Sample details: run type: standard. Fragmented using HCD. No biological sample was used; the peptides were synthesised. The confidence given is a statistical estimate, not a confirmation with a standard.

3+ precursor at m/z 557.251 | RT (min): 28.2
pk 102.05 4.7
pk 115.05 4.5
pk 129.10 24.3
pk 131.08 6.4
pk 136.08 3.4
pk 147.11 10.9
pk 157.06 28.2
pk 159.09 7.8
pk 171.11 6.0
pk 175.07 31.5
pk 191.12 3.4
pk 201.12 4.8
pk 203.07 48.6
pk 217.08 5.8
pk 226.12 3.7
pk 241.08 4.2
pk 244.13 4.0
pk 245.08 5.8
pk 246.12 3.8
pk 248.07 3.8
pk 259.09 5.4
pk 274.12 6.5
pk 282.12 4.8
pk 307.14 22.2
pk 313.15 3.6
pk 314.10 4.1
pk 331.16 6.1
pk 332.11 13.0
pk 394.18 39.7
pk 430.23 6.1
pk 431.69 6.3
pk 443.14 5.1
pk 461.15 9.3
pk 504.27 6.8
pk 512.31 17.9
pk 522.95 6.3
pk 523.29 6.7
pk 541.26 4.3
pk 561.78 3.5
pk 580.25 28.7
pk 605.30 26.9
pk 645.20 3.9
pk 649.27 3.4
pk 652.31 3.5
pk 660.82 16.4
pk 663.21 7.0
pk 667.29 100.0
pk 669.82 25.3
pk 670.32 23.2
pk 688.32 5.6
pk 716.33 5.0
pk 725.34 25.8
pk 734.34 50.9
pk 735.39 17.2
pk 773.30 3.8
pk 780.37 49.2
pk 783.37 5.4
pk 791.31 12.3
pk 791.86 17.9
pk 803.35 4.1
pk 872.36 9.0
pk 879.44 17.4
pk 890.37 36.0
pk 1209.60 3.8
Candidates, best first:
#1 SDEESDKVISWSC[+57.0215]K - confident, 99%
Formula: C69H108N18O28S
Backbone bonds with an ion: 13 of 13
Precursor neutral mass: 1668.731 Da
Order not fixed by the main ion series: none
Peaks accounted for: 147.11: y1 | 307.14: y2 | 394.18: y3 | 580.25: y4 | 667.29: y5 | 780.37: y6 | 879.44: y7 | 504.27: y8 2+ | 561.78: y9 2+ | 1209.60: y10 | 605.30: y10 2+ | 669.82: y11 2+ | 734.34: y12 2+ | 791.86: y13 2+ | 203.07: b2 | 332.11: b3 | 461.15: b4 | 663.21: b6 | 791.31: b7 | 890.37: b8 | 129.10: y1-H2O | 282.12: y4-NH3 2+ | 649.27: y5-H2O | 660.82: y11-H2O 2+ | 725.34: y12-H2O 2+ | 314.10: b3-H2O | 443.14: b4-H2O | 645.20: b6-H2O | 773.30: b7-H2O | 872.36: b8-H2O | 175.07: a2 | 201.12: internal IS | 217.08: internal ES | 241.08: internal EE-H2O | 244.13: internal DK | 245.08: internal DE | 246.12: internal SW-CO | 248.07: internal SC[+57.0215] | 259.09: internal EE | 274.12: internal SW | 313.15: internal SDK-H2O | 331.16: internal SDK | 430.23: internal SDKV | 102.05: immonium E | 159.09: immonium W